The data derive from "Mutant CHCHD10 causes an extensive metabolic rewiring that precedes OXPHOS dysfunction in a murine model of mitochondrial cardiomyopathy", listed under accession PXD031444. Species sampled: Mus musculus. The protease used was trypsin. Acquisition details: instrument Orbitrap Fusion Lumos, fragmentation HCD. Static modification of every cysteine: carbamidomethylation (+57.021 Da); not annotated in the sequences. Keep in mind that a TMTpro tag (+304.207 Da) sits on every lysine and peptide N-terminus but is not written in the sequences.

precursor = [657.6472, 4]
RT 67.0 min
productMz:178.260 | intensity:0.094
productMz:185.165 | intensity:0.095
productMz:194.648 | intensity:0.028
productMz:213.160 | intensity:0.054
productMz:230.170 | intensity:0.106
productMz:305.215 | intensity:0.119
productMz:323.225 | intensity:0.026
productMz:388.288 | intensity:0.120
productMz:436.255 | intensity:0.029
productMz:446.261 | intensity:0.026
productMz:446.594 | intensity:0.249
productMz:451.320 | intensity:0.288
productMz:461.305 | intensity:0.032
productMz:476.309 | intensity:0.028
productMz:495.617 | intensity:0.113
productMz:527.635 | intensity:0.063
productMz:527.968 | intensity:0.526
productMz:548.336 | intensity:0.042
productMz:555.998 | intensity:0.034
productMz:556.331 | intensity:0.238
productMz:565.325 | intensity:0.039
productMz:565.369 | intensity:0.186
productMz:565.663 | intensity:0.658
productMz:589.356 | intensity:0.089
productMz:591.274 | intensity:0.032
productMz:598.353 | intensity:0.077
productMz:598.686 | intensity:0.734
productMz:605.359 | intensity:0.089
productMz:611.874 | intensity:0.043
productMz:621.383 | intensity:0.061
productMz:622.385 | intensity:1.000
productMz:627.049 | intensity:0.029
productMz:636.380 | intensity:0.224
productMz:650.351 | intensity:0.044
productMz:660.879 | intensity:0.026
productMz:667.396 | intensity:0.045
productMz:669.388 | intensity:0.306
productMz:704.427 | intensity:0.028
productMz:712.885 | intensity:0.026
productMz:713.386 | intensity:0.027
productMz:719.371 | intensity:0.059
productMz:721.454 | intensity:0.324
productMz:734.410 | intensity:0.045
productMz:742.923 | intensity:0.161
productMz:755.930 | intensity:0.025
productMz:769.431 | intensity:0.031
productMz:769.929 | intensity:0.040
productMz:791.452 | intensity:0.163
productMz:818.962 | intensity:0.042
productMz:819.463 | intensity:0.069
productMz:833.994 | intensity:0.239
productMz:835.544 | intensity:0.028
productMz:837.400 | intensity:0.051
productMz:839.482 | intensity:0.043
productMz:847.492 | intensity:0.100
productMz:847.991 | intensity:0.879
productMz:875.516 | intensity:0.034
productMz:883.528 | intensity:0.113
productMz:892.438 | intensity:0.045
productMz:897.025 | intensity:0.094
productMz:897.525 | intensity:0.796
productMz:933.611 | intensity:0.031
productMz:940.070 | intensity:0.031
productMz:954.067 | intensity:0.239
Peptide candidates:
  VKDRDDFPIVLVGNK | very strong, 99%
Molecular formula: C101[13C]21H202N24[15N]6O32; Explained intensity: 77%; Bond coverage: 11 of 14; Protein match: Ras-related protein R-Ras (Rras, P10833); Protein's organism: Mus musculus
Marked peaks: 451.320 (y(1)), 565.369 (y(2)), 622.385 (y(3)), 721.454 (y(4)), 933.611 (y(6)), 476.309 (b(3)^2+), 611.874 (b(5)^2+), 669.388 (b(6)^2+), 446.594 (b(6)^3+), 742.923 (b(7)^2+), 495.617 (b(7)^3+), 791.452 (b(8)^2+), 527.968 (b(8)^3+), 847.991 (b(9)^2+), 565.663 (b(9)^3+), 897.525 (b(10)^2+), 598.686 (b(10)^3+), 954.067 (b(11)^2+), 636.380 (b(11)^3+), 548.336 (y(2)-NH3), 605.359 (y(3)-NH3), 704.427 (y(4)-NH3), 660.879 (b(6)-NH3^2+), 734.410 (b(7)-NH3^2+), 839.482 (b(9)-NH3^2+), 185.165 (int(IV-CO)), 213.160 (int(IV)), 819.463 (int(KDRD)), 305.215 (intact tag)